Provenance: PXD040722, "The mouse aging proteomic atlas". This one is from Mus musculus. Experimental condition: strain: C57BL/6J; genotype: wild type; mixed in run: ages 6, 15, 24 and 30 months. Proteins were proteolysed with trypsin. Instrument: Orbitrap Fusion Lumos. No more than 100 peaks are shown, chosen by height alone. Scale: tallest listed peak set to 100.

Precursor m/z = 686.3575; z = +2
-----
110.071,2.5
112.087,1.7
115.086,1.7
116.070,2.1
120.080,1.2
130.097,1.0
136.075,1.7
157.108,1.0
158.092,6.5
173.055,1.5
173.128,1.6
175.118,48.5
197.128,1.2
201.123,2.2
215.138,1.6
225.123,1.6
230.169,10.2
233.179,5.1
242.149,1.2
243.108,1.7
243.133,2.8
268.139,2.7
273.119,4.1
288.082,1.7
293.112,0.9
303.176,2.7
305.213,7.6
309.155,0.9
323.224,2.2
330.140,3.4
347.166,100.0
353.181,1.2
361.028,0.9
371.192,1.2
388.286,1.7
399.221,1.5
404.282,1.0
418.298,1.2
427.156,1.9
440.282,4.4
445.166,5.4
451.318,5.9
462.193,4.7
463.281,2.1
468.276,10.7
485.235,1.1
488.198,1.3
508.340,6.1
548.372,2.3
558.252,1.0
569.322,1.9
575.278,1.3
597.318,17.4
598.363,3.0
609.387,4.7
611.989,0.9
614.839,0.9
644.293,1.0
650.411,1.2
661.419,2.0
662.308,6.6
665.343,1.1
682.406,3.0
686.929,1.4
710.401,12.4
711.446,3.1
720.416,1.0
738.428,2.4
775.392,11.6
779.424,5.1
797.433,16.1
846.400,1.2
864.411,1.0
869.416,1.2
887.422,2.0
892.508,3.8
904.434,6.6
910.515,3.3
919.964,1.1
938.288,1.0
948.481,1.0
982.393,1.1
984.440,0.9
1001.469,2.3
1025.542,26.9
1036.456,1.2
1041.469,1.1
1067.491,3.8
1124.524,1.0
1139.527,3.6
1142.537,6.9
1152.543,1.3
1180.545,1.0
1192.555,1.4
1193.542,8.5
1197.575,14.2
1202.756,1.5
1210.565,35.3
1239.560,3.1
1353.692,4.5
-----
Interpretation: (+304.21)-YEISIDGDR (confidence 99%)
Mods: a TMTpro tag on the N-terminus; Theoretical neutral mass: 1370.7002 Da; Precursor mass error: +0.1 ppm; Matched intensity: 64%; Bond coverage: 7 of 8; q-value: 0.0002; Protein match: Titin (Ttn, A2ASS6); Precursor neutral mass: 1370.700 Da
Assignments: 175.118 -> y1; 347.166 -> y3; 462.193 -> y4; 575.278 -> y5; 662.308 -> y6; 775.392 -> y7; 904.434 -> y8; 468.276 -> b1; 597.318 -> b2; 710.401 -> b3; 797.433 -> b4; 910.515 -> b5; 1025.542 -> b6; 157.108 -> y1-H2O; 158.092 -> y1-NH3; 273.119 -> y2-NH3; 330.140 -> y3-NH3; 445.166 -> y4-NH3; 558.252 -> y5-NH3; 644.293 -> y6-H2O; 779.424 -> b4-H2O; 892.508 -> b5-H2O; 440.282 -> a1; 569.322 -> a2; 682.406 -> a3; 173.055 -> internal DG; 173.128 -> internal IS-CO; 201.123 -> internal IS; 215.138 -> internal EI-CO; 225.123 -> internal EI-H2O; 243.133 -> internal EI; 288.082 -> internal DGD; 112.087 -> Imm-R-NH3; 136.075 -> Imm-Y; 305.213 -> intact tag